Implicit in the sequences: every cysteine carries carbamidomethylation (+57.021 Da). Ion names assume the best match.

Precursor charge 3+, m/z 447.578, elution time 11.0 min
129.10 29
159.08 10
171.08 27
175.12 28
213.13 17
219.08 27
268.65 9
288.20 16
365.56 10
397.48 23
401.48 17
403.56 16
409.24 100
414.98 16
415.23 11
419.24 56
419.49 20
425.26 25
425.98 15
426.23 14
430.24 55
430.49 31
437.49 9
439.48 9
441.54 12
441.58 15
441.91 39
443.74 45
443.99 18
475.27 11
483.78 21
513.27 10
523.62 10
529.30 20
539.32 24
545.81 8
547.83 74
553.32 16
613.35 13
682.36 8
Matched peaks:
y1 +R	175.12
y2 +I	288.20
y3 +H	425.26
y3^2	213.13
y4 +Q	553.32
y5 +E	682.36
y7^2 +RK	483.78
y8^2 +K	547.83
y8^3	365.56
y9^2 +M	613.35
y9^3	409.24
y4-NH3^2	268.65
y7-NH3^2	475.27
y8-NH3^2	539.32
a2	219.08
parent-H2O^3	441.58
parent-NH3^3	441.91
Top candidate: DMKRKEQHIR 99%
Modifications: none
Molecular formula: C55H97N21O16S
Cleavages seen: 8 of 9
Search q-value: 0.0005
Source protein: non-specific serine/threonine protein kinase (LOC113507599, A0A7E5WZD4)
Residues: 976-985
Taxon: Trichoplusia ni
Neutral mass: 1339.712 Da
Stretches of unproven order: R4-K5

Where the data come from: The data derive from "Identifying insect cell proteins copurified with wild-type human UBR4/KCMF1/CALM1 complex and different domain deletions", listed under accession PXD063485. Sample origin: Trichoplusia ni. Sample conditions: strain: High Five cells; material: purified recombinant human UBR4/KCMF1/CALM1 complex with copurified insect proteins; extract: HisTrap affinity and size-exclusion purification. Digestion: Asp-N. Fragmentation: HCD; instrument: Orbitrap Exploris 480.